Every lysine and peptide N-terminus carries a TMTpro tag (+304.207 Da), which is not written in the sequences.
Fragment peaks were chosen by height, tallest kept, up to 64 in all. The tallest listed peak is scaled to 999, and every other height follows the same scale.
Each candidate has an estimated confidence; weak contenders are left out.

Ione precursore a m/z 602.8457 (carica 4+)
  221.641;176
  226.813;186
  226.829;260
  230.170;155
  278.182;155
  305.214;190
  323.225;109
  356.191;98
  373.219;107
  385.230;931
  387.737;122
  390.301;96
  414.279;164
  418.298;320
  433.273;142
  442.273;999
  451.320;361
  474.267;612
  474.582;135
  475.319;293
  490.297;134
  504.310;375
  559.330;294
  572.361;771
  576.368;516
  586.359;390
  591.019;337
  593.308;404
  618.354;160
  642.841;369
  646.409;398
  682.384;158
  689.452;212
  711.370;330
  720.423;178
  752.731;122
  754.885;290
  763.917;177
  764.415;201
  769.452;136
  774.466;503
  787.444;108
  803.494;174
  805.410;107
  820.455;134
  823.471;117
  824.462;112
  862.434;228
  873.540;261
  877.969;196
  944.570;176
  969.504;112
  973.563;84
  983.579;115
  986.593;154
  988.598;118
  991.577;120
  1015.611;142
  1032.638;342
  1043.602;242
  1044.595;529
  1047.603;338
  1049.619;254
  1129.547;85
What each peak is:
221.641,b_1^2+
278.182,b_2^2+
305.214,whole tag
385.230,b_4^2+
414.279,a_1
442.273,b_1
490.297,y_6^2+
618.354,y_8^2+
682.384,y_9^2+
763.917,y_10^2+
764.415,y_10^2+ 13C
769.452,b_4
820.455,y_11^2+
877.969,y_12^2+
First choice: HLVDLYQQQGVEKSR (99%)
Formula: C94[13C]14H176N26[15N]4O31 | Calculated monoisotopic mass: 2407.3469 Da | Explained intensity: 24% | Bonds covered: 8 of 14 | Measured neutral mass: 2407.354 Da | Residues the ladder does not order: G10-R15

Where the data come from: The peptides come from proteins digested with trypsin. Which instrument? Orbitrap Fusion Lumos.